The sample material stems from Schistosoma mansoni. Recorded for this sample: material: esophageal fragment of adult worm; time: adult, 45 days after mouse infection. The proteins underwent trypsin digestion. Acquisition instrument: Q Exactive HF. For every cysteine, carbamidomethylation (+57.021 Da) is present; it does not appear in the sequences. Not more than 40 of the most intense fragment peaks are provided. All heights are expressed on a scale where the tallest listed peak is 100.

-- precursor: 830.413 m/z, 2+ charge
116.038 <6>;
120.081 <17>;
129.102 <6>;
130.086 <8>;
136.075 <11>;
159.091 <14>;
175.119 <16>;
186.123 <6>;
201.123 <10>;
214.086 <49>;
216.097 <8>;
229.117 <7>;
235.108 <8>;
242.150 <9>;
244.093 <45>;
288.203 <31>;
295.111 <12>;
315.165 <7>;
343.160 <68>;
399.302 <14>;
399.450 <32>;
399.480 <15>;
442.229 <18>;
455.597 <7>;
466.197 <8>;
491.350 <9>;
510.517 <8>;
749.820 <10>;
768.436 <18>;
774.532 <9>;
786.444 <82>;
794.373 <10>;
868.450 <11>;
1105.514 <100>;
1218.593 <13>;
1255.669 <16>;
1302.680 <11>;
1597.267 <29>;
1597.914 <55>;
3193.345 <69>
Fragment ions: {"120.08": "immonium F", "175.12": "y1", "216.10": "a2", "244.09": "b2", "288.20": "y2", "315.17": "a3", "343.16": "b3", "442.23": "b4", "794.37": "y6", "1105.51": "y9", "1218.59": "y10"}
Best candidate: NEVVIPVDEFDDIR (prob. 0.99)
Mods: none; Bond coverage: 7 of 13; From protein: BTB domain-containing protein (A0A5K4F8F1); Protein positions: 91-104; Neutral mass: 1658.811 Da